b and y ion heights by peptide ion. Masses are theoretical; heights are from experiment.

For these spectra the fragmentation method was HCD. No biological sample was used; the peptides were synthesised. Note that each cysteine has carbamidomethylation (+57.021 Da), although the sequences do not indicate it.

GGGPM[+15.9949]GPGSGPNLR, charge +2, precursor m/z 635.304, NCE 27
549.772: 100 y11^2
578.282: 80 y12^2
797.426: 79 y8
854.448: 76 y9
556.320: 34 y5
473.181: 29 b6
416.160: 27 b5
643.352: 13 y6
175.119: 12 y1
499.299: 12 y4
606.793: 8 y13^2
700.374: 8 y7
714.288: 7 b9
1001.483: 7 y10
288.203: 4 y2
269.124: 4 b4
1095.489: 3 b13
771.309: 3 b10
501.245: 3 y10^2
570.234: 2 b7
399.217: 2 y8^2
427.728: 2 y9^2
982.405: 1 b12
402.246: 1 y3
1098.536: 1 y11
172.072: 1 b3

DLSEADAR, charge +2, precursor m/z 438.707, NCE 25
648.295: 100 y6
229.118: 24 b2
246.156: 20 y2
432.220: 19 y4
561.263: 18 y5
361.183: 5 y3
316.150: 5 b3
324.651: 4 y6^2
175.119: 2 y1
381.193: 1 y7^2
445.193: 1 b4
631.257: 1 b6
281.135: 1 y5^2
516.230: 1 b5
761.379: 1 y7

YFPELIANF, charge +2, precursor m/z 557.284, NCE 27
166.086: 100 y1
763.403: 53 b6
650.318: 47 b5
280.129: 46 y2
803.430: 39 y7
311.139: 37 b2
351.166: 31 y3
834.440: 14 b7
537.234: 10 b4